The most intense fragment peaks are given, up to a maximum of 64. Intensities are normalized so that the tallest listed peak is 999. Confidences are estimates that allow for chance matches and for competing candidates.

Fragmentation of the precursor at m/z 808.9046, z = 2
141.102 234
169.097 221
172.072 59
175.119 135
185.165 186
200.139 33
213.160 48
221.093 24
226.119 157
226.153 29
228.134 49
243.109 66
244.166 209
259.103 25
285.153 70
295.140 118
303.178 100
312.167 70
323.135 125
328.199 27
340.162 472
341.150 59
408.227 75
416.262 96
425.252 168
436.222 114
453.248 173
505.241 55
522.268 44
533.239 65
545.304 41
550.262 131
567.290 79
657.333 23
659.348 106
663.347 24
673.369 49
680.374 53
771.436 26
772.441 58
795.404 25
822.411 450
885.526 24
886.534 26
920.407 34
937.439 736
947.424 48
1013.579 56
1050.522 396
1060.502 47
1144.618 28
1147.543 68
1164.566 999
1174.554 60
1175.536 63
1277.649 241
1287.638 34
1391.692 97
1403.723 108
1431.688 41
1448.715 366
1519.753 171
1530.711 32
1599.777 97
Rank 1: PAGNINIDYNEIQR
Match confidence: 0.99
Lower-ranked matches: none close
Chemical formula: C69H109N21O24
Precursor error: -0.5 ppm
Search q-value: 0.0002
Ion assignments: a2 = 141.10, b2 = 169.10, int(GN) = 172.07, y1 = 175.12, int(NI-CO) = 200.14, b3 = 226.12, int(NI) = 228.13, int(AGN) = 243.11, y2 = 303.18, a4 = 312.17, b4-NH3 = 323.14, b4 = 340.16, y3 = 416.26, a5 = 425.25, b5-NH3 = 436.22, b5 = 453.25, y4 = 545.30, b6-NH3 = 550.26, b6 = 567.29, y5 = 659.35, b7-NH3 = 663.35, b7 = 680.37, b8 = 795.40, y6 = 822.41, y7-NH3 = 920.41, y7 = 937.44, y8 = 1050.52, y9-NH3 = 1147.54, y9 = 1164.57, y10 = 1277.65, y11 = 1391.69, y12-NH3 = 1431.69, y12 = 1448.72, y13 = 1519.75

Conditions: In terms of species, the sample is from Streptomyces rimosus subsp. rimosus. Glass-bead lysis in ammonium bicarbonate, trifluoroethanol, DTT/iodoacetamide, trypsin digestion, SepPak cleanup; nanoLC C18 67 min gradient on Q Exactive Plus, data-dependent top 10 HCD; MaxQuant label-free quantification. Sample details: material: cells. Digestion: trypsin. Fragment m/z values are singly charged equivalents where a charge could be assigned, and as recorded otherwise.